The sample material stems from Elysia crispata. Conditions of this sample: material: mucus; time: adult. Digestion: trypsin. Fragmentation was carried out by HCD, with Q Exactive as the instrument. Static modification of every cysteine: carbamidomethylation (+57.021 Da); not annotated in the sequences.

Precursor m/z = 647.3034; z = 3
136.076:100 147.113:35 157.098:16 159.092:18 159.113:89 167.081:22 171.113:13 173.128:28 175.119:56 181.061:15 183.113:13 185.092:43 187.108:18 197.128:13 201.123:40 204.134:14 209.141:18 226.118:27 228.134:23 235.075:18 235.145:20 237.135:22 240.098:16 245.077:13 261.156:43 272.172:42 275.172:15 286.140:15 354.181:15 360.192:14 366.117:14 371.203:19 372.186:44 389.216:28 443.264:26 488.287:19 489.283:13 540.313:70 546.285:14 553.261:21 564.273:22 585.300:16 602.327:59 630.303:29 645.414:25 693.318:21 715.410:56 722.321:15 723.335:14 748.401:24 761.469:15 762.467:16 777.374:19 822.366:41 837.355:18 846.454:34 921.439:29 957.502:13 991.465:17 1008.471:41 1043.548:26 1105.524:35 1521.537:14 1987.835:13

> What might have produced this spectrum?
M(+15.99)SMKEVDEQMLNVQNK, fairly confident, 90%; else MSM(+15.99)KEVDEQMLNVQNK, doubtful, 10%

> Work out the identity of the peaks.
147.113: y1; 235.075: b2; 261.156: y2; 366.117: b3; 371.203: y3-H2O; 372.186: y3-NH3; 389.216: y3; 488.287: y4; 585.300: y5-NH3; 602.327: y5; 715.410: y6; 722.321: b6; 837.355: b7; 846.454: y7

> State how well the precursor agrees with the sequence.
Since the calculated m/z is 647.3022, the error works out to +1.8 ppm.